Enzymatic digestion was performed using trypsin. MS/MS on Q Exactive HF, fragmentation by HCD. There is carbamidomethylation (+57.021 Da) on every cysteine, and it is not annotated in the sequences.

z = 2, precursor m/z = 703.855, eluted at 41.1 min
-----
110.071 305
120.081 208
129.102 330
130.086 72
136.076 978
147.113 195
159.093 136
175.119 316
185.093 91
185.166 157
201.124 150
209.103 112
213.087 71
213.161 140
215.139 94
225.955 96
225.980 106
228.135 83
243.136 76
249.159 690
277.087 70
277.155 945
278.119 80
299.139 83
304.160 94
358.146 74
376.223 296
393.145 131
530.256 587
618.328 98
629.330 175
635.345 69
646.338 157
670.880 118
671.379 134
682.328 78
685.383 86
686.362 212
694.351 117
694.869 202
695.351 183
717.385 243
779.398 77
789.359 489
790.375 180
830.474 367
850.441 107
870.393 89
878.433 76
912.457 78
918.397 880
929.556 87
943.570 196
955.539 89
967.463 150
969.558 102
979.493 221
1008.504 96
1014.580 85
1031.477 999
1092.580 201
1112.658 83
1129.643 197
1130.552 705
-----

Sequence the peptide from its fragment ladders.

Charge 2+ and m/z 703.855 put the neutral mass of the precursor at 1405.695 Da.

For the y series, read from the C-terminus and start from water plus a proton (19.018):
y1 175.119: +156.101 = R
y2 304.160: +129.041 = E
y4 530.256: +226.096 = tentatively E + P, order unknown
y5 629.330: +99.074 = V
y6 789.359: +160.029 = C(+57.02)
y7 918.397: +129.038 = E
y8 1031.477: +113.080 = L/I
y9 1130.552: +99.075 = V
What is left from the last y ion to MH+: 276.15 = tentatively L/I + Y, order unknown

Start at 1.007 (a proton) and follow the b series from the N-terminus:
b2 277.155: +276.148 = tentatively L/I + Y, order unknown
b3 376.223: +99.068 = V

So far the sequence reads {276.148}VLECV{226.096}ER, with masses in place of the unread parts. Leu and Ile weigh the same, so both are written L.

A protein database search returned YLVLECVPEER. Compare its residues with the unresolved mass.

276.148: YL, 276.147 by calculation
226.096: PE, 226.095 by calculation
The peptide's calculated mass is 1405.691 Da.

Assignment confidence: 99%
Peak labels:
y1	175.119
y2	304.160
y4	530.256
y5	629.330
y6	789.359
y7	918.397
y8	1031.477
y9	1130.552
b2	277.155
b3	376.223
a2	249.159
LV-CO internal	185.166
LV internal	213.161
LE-CO internal	215.139
LE internal	243.136
Imm-Y	136.076